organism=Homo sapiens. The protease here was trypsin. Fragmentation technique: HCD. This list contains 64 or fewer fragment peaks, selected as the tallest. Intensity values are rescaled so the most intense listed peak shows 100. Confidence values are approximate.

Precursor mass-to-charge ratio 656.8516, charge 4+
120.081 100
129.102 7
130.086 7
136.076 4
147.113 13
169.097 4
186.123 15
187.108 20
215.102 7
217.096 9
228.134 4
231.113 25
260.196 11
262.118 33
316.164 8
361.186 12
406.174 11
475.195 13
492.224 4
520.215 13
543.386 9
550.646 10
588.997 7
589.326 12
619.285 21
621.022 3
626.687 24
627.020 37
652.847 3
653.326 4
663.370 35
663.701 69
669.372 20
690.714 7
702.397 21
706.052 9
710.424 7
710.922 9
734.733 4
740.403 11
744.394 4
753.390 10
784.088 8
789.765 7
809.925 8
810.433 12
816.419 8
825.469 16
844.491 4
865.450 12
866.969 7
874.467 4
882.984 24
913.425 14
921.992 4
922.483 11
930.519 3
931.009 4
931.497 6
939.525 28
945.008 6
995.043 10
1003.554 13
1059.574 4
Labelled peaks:
147.113: y1 +K
260.196: y2 +I
543.386: y5 +ALV
844.491: y7 +WD
710.424: y11++
825.469: y13++ +TE
550.646: y13+++
882.984: y14++ +D
588.997: y14+++
939.525: y15++ +L
626.687: y15+++
1003.554: y16++ +Q
669.372: y16+++
702.397: y17+++ +V
740.403: y18+++ +N
406.174: b3 +(pyro)-QFF
520.215: b4 +N
619.285: b5 +V
129.102: y1-H2O
130.086: y1-NH3
874.467: y14-NH3++
930.519: y15-H2O++
931.009: y15-NH3++
995.043: y16-NH3++
231.113: a2
492.224: a4
228.134: VQ internal
262.118: FN internal
361.186: FNV internal
120.081: Imm-F
136.076: Imm-Y
627.020: y15+++ 13C
710.922: y11++ 13C
Candidate: (pyro)-QFFNVQLDTEYRKKWDALVIK (firm, 99%)
PTMs: cyclisation to pyroglutamate on the N-terminus | Formula: C124H186N30O33 | Mass error: -1.0 ppm | Backbone bonds with an ion: 11 of 20 | Source protein: StAR-related lipid transfer protein 7, mitochondrial (STARD7, Q9NQZ5) | Position in protein: 178-198 | Species: Homo sapiens